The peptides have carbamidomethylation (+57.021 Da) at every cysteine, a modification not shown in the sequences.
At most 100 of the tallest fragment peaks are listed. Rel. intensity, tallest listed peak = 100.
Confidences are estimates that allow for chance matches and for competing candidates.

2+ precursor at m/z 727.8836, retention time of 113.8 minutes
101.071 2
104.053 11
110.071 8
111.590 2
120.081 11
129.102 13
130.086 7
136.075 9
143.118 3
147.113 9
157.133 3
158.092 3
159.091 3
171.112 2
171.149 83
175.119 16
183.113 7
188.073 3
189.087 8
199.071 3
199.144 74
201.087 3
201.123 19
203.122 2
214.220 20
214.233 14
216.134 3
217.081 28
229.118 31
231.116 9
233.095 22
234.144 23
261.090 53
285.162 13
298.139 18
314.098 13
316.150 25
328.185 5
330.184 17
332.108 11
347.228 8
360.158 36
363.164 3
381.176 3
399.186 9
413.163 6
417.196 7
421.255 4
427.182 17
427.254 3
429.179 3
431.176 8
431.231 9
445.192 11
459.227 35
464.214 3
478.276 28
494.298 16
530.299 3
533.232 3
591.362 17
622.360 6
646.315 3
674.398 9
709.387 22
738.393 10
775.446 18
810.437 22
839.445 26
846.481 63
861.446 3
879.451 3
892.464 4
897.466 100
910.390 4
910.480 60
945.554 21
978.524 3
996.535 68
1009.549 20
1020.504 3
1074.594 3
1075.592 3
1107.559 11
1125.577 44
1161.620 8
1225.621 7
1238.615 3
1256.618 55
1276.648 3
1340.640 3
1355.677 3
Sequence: VVMEVSTSQFLSK (99%)
Mods: none
Theoretical neutral mass: 1453.7487 Da
Mass error: +2.7 ppm
Matched intensity: 62%
Backbone bonds with an ion: 12 of 12
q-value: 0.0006
Residues the ladder does not order: none
Interpreted peaks: imm(Q) (101.071), imm(M) (104.053), imm(F) (120.081), y1-H2O (129.102), y1-NH3 (130.086), y1 (147.113), a2 (171.149), int(LS-H2O) (183.113), int(ST) (189.087), b2 (199.144), int(LS) (201.123), int(VM-CO) (203.122), y2-H2O (216.134), int(EV) (229.118), int(VM) (231.116), int(ME-CO) (233.095), y2 (234.144), int(ME) (261.090), int(EVS-H2O) (298.139), int(EVS) (316.150), b3 (330.184), y3 (347.228), int(VME) (360.158), int(SQF) (363.164), int(EVST) (417.196), a4 (431.231), b4 (459.227), int(TSQF) (464.214), y4 (494.298), y5 (622.360), y6 (709.387), y7 (810.437), y8-H2O (879.451), y8 (897.466), y9-H2O (978.524), y9 (996.535), y10-H2O (1107.559), y10 (1125.577), y11-H2O (1238.615), y11 (1256.618), y12 (1355.677)

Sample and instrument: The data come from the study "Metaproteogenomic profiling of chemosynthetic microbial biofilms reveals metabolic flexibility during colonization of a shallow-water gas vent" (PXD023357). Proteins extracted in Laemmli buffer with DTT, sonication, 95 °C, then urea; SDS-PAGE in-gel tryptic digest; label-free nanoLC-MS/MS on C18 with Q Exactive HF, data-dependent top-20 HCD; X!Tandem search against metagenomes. Recorded for this sample: organism: microbial mat metagenome (Epsilon- and Gammaproteobacteria); material: filamentous microbial biofilm; setting: shallow-water marine gas vent, about 3 m depth; extract: total protein, Laemmli buffer and urea, in-gel trypsin digest; method: label-free nanoLC-MS/MS, C18, Q Exactive HF, data-dependent acquisition. Proteins were proteolysed with trypsin.